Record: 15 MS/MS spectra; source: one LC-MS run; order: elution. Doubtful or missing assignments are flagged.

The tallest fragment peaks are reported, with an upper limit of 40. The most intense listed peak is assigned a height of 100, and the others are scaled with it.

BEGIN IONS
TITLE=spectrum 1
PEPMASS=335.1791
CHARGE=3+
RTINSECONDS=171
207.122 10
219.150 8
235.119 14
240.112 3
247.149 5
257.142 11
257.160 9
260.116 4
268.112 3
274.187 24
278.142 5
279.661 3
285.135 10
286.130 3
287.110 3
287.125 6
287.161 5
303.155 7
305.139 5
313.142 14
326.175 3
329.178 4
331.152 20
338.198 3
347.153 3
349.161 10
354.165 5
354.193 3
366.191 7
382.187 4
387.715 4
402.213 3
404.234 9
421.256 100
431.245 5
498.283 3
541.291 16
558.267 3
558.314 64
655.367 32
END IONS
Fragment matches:
207.122	HP-CO internal
235.119	HP internal
257.142	HF-CO internal
257.160	y2-NH3
274.187	y2
279.661	y4(2+)
285.135	HF internal
329.178	precursor-H2O(3+)
331.152	b3-H2O
349.161	b3
382.187	PHF internal
421.256	y3
541.291	y4-NH3
558.314	y4
655.367	y5
Rank 1: QT[Dehydrated]HPHFVR
How sure: 0.75

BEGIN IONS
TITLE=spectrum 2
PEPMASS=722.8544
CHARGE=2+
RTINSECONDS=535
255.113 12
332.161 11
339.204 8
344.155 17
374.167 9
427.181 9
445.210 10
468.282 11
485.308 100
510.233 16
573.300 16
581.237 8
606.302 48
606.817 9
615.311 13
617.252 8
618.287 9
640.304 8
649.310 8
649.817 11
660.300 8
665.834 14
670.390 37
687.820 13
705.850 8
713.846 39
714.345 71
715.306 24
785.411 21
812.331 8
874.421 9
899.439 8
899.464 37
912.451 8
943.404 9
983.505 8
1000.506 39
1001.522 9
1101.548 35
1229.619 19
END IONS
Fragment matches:
255.113	b3-H2O
339.204	QPL internal
344.155	b4
445.210	b5
468.282	y4-NH3
485.308	y4
606.302	y12-H2O(2+)
615.311	y12(2+)
660.300	b7
665.834	y13(2+)
670.390	y6
713.846	precursor-H2O(2+)
714.345	precursor-NH3(2+)
785.411	y7
899.464	y8
1000.506	y9
1101.548	y10
1229.619	y12
Rank 1: NTGATTNN[Deamidated]GQPLQK
How sure: 0.99
Error: -0.8 ppm
Cleavages seen: 8 of 13
Stretches of unproven order: G3-A4, G9-Q10, P11-K14

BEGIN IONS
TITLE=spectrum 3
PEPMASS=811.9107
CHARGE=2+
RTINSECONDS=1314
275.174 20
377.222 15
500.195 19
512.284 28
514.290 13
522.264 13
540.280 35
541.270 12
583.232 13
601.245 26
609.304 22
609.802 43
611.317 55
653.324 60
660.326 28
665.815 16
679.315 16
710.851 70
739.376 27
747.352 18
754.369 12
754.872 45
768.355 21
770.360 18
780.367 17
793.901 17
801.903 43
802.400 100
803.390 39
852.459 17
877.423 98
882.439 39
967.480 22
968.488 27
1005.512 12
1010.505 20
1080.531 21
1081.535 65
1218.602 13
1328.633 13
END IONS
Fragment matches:
275.174	y2
522.264	b5-H2O
540.280	b5
541.270	y9(2+)
609.802	y10(2+)
611.317	b6
660.326	y11(2+)
710.851	y12(2+)
739.376	b7
754.369	y13(2+)
754.872	y13(2+)+i
801.903	precursor-H2O(2+)
802.400	precursor-NH3(2+)
852.459	b8
882.439	y7
967.480	b9
968.488	b9+i
1010.505	y8
1081.535	y9
1218.602	y10
1328.633	b12-H2O
Rank 1: LSTTHAQLDDYTQK via the M+2 peak
How sure: 0.90
Cleavages seen: 10 of 13
Stretches of unproven order: D10-T12, Q13-K14

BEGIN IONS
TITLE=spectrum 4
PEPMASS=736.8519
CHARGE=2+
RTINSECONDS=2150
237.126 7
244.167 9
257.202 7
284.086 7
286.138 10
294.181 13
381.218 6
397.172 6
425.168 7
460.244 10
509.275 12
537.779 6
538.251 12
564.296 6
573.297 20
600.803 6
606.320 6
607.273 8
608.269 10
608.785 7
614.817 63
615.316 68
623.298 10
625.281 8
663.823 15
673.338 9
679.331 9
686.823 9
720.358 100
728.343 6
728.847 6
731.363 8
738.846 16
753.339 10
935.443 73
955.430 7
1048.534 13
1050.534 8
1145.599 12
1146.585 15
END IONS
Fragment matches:
244.167	y2
294.181	T[Dehydrated]PI internal
397.172	a4
425.168	b4
460.244	y4
538.251	b5
564.296	y10-H2O(2+)
573.297	y10(2+)
607.273	b6-H2O
614.817	y11(2+)
615.316	y11(2+)+i
623.298	y5
625.281	b6
679.331	y12(2+)
720.358	y6
728.343	precursor-NH3(2+)
728.847	precursor-NH3(2+)+i
753.339	b7
935.443	y8
1048.534	y9
1145.599	y10
Rank 1: DET[Dehydrated]PISQPYSEPK
How sure: 0.80

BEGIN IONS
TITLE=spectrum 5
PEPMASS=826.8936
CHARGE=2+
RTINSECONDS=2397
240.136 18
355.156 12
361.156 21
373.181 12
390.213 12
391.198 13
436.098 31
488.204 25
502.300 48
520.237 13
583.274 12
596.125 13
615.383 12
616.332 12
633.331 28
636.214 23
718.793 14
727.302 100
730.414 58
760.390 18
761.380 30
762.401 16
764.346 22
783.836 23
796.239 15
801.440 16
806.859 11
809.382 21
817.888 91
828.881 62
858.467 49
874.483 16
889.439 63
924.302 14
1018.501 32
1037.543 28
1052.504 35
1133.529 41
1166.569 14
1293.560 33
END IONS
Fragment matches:
240.136	b2-H2O
355.156	b3-H2O
373.181	y3-H2O
391.198	y3
488.204	b4
520.237	y4
583.274	b5-H2O
633.331	y5
761.380	y6
764.346	b6
817.888	precursor-H2O(2+)
889.439	y7
1052.504	y8
Rank 1: EKN[Deamidated]DIYQQLESER
How sure: 0.50
Other candidates: EKN[Deamidated]DLYQQLESER (0.50)
The I/L forms fit the peaks equally well.

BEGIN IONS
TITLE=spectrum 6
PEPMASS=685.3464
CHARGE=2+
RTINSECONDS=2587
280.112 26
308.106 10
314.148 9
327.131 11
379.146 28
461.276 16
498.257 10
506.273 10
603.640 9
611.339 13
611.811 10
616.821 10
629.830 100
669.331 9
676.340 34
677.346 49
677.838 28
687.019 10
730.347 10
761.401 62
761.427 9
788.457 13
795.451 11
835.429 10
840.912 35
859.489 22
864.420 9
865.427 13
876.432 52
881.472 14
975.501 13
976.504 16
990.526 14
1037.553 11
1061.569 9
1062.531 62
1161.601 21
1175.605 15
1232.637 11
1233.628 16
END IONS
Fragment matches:
280.112	a2
308.106	b2
379.146	b3
788.457	y7
859.489	y8
990.526	y9
1061.569	y10
Rank 1: C[Carbamidomethyl]FAMATQTTLPK via the M+1 peak
How sure: 0.65

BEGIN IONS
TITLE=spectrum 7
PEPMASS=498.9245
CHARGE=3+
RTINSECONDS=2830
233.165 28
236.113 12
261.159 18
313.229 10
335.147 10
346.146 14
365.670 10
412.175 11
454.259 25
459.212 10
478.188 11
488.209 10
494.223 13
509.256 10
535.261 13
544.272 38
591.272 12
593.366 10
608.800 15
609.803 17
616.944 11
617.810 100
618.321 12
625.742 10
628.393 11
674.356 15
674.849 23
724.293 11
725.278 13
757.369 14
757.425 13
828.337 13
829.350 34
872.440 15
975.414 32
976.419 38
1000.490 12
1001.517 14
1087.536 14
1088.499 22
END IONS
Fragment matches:
233.165	a2
261.159	b2
454.259	y4-H2O
535.261	y9-H2O(2+)
544.272	y9(2+)
608.800	y10-H2O(2+)
617.810	y10(2+)
674.356	y11(2+)
757.425	y6
872.440	y7
1000.490	y8
1087.536	y9
Rank 1: FLFSQDERPDIK
How sure: 0.99
Error: +0.2 ppm
Cleavages seen: 6 of 11
Stretches of unproven order: E7-K12

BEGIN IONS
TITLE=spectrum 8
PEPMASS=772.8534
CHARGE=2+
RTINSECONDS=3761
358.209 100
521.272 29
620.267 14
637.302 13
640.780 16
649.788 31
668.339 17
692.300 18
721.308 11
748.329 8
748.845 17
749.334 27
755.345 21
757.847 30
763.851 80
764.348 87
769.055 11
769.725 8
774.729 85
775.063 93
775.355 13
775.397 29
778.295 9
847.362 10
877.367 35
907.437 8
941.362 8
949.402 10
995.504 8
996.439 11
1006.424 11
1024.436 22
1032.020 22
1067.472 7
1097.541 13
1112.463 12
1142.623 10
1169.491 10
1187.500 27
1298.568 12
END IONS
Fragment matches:
358.209	y4
521.272	y5
640.780	y11-H2O(2+)
649.788	y11(2+)
668.339	y6
763.851	precursor-H2O(2+)
764.348	precursor-NH3(2+)
877.367	b7
949.402	y8
996.439	a8
1006.424	b8-H2O
1024.436	b8
1112.463	y9
1169.491	b9-H2O
1187.500	b9
1298.568	y11
Rank 1: FVSVYEQFYPGGK + an aluminium ion in place of three protons (+23.958 Da) (site open)
How sure: 0.90

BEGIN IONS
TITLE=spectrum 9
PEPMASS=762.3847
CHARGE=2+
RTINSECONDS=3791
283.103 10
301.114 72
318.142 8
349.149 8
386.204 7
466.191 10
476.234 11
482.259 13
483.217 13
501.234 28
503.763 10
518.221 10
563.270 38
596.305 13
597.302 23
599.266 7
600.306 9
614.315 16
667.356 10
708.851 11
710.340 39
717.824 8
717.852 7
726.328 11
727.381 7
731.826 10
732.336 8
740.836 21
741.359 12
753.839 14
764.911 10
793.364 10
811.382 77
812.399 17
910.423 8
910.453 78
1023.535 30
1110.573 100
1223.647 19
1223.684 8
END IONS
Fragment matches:
283.103	b3-H2O
301.114	b3
386.204	GQIS internal
476.234	y4
483.217	b5-H2O
501.234	b5
503.763	y9-NH3(2+)
563.270	y5
596.305	b6-H2O
614.315	b6
667.356	y12-H2O(2+)
710.340	y6
793.364	y7-H2O
811.382	y7
910.453	y8
1023.535	y9
1110.573	y10
1223.647	y11
Rank 1: DGQISLVTFSSEP[Oxidation]K
How sure: 0.70

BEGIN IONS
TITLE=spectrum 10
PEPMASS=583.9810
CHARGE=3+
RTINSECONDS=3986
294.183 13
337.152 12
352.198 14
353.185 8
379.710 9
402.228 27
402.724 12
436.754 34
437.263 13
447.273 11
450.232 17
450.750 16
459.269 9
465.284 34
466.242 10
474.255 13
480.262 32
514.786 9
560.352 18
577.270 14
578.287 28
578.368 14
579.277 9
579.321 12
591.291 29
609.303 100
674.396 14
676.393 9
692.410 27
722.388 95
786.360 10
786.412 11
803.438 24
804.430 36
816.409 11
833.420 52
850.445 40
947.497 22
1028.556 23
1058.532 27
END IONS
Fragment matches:
294.183	y2
337.152	E[Dehydrated]PQ internal
352.198	LHT internal
353.185	y5-NH3(2+)
402.228	b7(2+)
447.273	b4-H2O
450.232	E[Dehydrated]PQI internal
450.750	b8(2+)
465.284	b4
466.242	HTLN internal
474.255	y7(2+)
480.262	y3
514.786	b9(2+)
560.352	b5-H2O
578.287	y9-NH3(2+)
578.368	b5
591.291	y4-H2O
609.303	y4
674.396	b6-H2O
692.410	b6
722.388	y5
786.412	b7-NH3
803.438	b7
833.420	y6-NH3
850.445	y6
947.497	y7
1028.556	b9
1058.532	y8
Rank 1: LLHTLNE[Dehydrated]PQIEWFK
How sure: 0.90
Error: -2.2 ppm
Cleavages seen: 9 of 13
Stretches of unproven order: L1-T4, F13-K14

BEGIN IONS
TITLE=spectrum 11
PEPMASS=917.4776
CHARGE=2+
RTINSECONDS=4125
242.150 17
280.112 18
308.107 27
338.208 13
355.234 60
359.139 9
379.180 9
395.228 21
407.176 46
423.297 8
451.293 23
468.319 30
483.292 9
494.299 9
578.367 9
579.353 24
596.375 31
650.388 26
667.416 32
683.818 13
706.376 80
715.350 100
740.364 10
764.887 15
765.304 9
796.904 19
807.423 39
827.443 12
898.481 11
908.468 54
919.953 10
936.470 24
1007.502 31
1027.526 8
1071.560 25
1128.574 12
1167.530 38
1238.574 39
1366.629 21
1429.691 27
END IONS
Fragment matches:
242.150	b2
338.208	b3-NH3
355.234	b3
451.293	b4-NH3
468.319	b4
578.367	b5-H2O
579.353	b5-NH3
596.375	b5
683.818	y12(2+)
740.364	y13(2+)
796.904	y14(2+)
908.468	precursor-H2O(2+)
1238.574	y11
1366.629	y12
Rank 1: QLLLQSC[Propionamide]AETPDVAFK
How sure: 0.30

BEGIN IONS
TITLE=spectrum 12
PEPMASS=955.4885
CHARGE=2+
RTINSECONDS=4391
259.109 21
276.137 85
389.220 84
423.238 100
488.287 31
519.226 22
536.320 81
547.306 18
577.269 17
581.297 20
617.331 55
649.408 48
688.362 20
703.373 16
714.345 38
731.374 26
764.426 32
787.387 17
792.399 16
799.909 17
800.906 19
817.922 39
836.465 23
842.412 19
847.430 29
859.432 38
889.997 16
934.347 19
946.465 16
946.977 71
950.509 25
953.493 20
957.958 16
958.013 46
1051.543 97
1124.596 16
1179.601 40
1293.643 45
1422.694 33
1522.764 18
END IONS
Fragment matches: no assignments
Rank 1: unidentified

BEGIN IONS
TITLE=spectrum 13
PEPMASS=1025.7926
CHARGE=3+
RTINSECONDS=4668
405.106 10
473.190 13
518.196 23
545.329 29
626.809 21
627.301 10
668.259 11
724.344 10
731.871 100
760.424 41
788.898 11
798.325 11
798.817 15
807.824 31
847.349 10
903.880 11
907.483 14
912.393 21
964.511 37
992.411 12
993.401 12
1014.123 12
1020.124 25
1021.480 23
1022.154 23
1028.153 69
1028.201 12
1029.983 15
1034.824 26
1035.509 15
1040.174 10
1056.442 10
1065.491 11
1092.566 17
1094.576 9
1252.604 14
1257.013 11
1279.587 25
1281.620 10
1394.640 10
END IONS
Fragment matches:
405.106	b3
518.196	b4
545.329	y5
626.809	y11(2+)
760.424	y7
903.880	b16-NH3(2+)
907.483	y8
912.393	b16(2+)
964.511	y9
992.411	b17(2+)
1020.124	precursor-NH3(3+)
1056.442	b18(2+)
1092.566	y10
1252.604	y11
1257.013	b22-H2O(2+)
1279.587	y23(2+)
Rank 1: EC[Carbamidomethyl]DIEELAAHC[Carbamidomethyl]NANPVC[Carbamidomethyl]QGFNTN[Deamidated]GLLK
How sure: 0.80

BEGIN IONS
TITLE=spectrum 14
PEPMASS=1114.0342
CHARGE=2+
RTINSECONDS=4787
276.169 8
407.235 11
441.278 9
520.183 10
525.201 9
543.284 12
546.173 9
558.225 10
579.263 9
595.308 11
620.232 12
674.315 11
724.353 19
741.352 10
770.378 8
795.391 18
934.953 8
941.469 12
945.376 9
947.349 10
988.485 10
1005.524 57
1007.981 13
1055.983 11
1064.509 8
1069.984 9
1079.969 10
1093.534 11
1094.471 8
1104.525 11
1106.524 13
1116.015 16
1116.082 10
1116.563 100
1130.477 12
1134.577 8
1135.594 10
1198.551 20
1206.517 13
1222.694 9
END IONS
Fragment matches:
525.201	N[Deamidated]FFD internal
595.308	y4
724.353	y5
795.391	y6
988.485	y8-NH3
1005.524	y8
1055.983	y17-NH3(2+)
1064.509	y17(2+)
1094.471	b9
1116.563	y9-NH3
Rank 1: VN[Deamidated]FFDDQNLQPLAEWHPR
How sure: 0.40
Other candidates: VNFFDDQ[Deamidated]NLQPLAEWHPR (0.20); VNFFDDQNLQ[Deamidated]PLAEWHPR (0.20); VNFFDDQN[Deamidated]LQPLAEWHPR (0.10)
Positional isomers that this scan does not fully resolve.

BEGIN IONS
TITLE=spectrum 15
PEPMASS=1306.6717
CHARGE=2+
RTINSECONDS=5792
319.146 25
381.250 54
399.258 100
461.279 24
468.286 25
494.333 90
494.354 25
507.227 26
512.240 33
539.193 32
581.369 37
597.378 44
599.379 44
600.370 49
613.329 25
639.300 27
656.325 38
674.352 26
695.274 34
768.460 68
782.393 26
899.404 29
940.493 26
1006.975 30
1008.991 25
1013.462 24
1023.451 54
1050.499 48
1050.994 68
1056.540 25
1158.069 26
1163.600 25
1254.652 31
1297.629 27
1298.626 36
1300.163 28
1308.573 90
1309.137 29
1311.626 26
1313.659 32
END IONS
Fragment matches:
381.250	b4-H2O
399.258	b4
461.279	y5
494.333	b5-H2O
581.369	b6-H2O
599.379	b6
1006.975	y18(2+)
1050.499	y19(2+)
1050.994	y19(2+)+i
1313.659	y12
Rank 1: ALLTISPMITEQLFDNEFSGSGIK via the M+1 peak
How sure: 0.60

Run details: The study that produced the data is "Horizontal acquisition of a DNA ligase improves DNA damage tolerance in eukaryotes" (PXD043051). Sample: Adineta vaga. Experimental condition: material: whole animal soluble protein extract. The sample was digested using trypsin. Acquisition was done on timsTOF Pro.